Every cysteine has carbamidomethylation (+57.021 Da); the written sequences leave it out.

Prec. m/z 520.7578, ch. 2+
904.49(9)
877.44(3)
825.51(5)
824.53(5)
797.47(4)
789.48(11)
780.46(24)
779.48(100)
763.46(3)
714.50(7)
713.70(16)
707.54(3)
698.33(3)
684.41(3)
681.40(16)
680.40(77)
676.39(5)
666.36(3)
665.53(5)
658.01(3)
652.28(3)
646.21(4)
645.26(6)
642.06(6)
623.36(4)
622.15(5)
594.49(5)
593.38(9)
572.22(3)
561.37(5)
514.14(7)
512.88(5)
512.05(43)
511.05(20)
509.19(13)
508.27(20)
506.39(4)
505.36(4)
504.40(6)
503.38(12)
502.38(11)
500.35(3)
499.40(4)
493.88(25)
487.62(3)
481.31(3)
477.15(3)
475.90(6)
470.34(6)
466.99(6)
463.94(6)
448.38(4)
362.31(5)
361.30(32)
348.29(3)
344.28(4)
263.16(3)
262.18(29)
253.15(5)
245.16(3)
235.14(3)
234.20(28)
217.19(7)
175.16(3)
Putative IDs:
1. NFVSSEVMK | 0.99
Precursor mass error: +0.2 ppm
Share of listed intensity explained: 55%
Bonds covered: 5 of 8
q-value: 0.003
Order not fixed by the main ion series: N1-F2, E6-V7, M8-K9
Fragment assignments:
904.49(9) [unassigned]
877.44(3) [b8-NH3]
825.51(5) [unassigned]
824.53(5) [unassigned]
797.47(4) [unassigned]
789.48(11) [unassigned]
780.46(24) [y7+i]
779.48(100) [y7]
763.46(3) [b7]
714.50(7) [unassigned]
713.70(16) [unassigned]
707.54(3) [unassigned]
698.33(3) [unassigned]
684.41(3) [unassigned]
681.40(16) [y6+i]
680.40(77) [y6]
676.39(5) [unassigned]
666.36(3) [unassigned]
665.53(5) [unassigned]
658.01(3) [unassigned]
652.28(3) [unassigned]
646.21(4) [unassigned]
645.26(6) [unassigned]
642.06(6) [unassigned]
623.36(4) [unassigned]
622.15(5) [unassigned]
594.49(5) [unassigned]
593.38(9) [y5]
572.22(3) [unassigned]
561.37(5) [unassigned]
514.14(7) [unassigned]
512.88(5) [unassigned]
512.05(43) [parent-H2O²⁺]
511.05(20) [unassigned]
509.19(13) [unassigned]
508.27(20) [unassigned]
506.39(4) [y4]
505.36(4) [unassigned]
504.40(6) [unassigned]
503.38(12) [unassigned]
502.38(11) [unassigned]
500.35(3) [unassigned]
499.40(4) [unassigned]
493.88(25) [unassigned]
487.62(3) [unassigned]
481.31(3) [unassigned]
477.15(3) [unassigned]
475.90(6) [unassigned]
470.34(6) [unassigned]
466.99(6) [unassigned]
463.94(6) [unassigned]
448.38(4) [b4]
362.31(5) [b3+i]
361.30(32) [b3]
348.29(3) [unassigned]
344.28(4) [b3-NH3]
263.16(3) [unassigned]
262.18(29) [b2]
253.15(5) [unassigned]
245.16(3) [b2-NH3]
235.14(3) [unassigned]
234.20(28) [a2]
217.19(7) [unassigned]
175.16(3) [unassigned]

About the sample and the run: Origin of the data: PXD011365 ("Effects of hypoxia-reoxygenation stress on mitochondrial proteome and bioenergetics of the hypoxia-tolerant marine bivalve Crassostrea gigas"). The sample derives from Magallana gigas. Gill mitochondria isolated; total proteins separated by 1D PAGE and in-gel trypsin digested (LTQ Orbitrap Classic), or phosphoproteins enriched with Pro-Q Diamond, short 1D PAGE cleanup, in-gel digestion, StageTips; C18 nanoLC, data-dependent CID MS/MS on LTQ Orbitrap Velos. Conditions of this sample: material: gill mitochondria; extract: phosphoprotein-enriched mitochondrial proteins. Proteins were digested with trypsin. Fragments were measured at unit resolution, so match them within 0.5 m/z.